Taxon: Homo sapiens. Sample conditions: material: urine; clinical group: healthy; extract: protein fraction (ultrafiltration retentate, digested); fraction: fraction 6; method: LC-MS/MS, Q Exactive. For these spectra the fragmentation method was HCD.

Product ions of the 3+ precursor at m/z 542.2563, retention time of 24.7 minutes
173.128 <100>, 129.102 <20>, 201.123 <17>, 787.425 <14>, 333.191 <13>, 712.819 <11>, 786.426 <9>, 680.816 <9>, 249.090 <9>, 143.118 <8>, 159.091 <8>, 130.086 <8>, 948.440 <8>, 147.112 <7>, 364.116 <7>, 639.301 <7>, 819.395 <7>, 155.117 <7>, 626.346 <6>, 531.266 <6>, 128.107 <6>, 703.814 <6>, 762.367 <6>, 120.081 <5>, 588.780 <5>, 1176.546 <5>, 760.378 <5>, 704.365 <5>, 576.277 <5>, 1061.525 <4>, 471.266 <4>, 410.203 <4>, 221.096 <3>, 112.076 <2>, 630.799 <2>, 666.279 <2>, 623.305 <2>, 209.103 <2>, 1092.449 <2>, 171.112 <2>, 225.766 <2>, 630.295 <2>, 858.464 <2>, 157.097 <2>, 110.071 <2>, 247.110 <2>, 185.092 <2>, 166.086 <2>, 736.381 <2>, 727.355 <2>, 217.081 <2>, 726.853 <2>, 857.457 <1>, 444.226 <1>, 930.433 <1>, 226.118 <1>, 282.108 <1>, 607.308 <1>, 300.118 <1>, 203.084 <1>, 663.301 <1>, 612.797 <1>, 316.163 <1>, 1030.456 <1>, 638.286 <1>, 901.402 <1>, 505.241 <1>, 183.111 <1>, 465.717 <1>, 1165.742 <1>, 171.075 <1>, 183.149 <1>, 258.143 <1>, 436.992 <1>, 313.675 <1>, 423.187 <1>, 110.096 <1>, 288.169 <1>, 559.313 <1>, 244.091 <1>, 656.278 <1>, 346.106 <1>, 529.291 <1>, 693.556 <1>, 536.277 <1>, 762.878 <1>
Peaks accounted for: y1 +K 147.11, y2 +W 333.19, y4 +NE 576.28, y5 +K 704.37, y6 +D 819.40, y6^2+ 410.20, y7 +E 948.44, y8 +L 1061.53, y8^2+ 531.27, y9 +D 1176.55, y9^2+ 588.78, y10^2+ +T 639.30, y11^2+ +M[Oxidation] 712.82, b2 +TV 201.12, y1-18 129.10, y1-17 130.09, y2-17 316.16, y3-18 444.23, y7-18 930.43, y7-18^2+ 465.72, y10-18^2+ 630.30, y11-64^2+ 680.82, y11-18^2+ 703.81, b2-18 183.11, a2 173.13, internal TD 217.08, internal M[Oxidation]T-28 221.10, internal NE 244.09, internal VM[Oxidation] 247.11, internal M[Oxidation]T 249.09, internal M[Oxidation]TD-18 346.11, internal M[Oxidation]TD 364.12, Imm-W 159.09, y10-18^2+ 13C 630.80
Putative peptide: TVM[Oxidation]TDLEDKNEWK (99%)
Monoisotopic mass: 1623.7450 Da
Share of listed intensity explained: 69%
Bonds covered: 10 of 12
Taxon: Homo sapiens
Precursor neutral mass: 1623.747 Da
Residues whose order the peaks leave open: T1-V2, N10-E11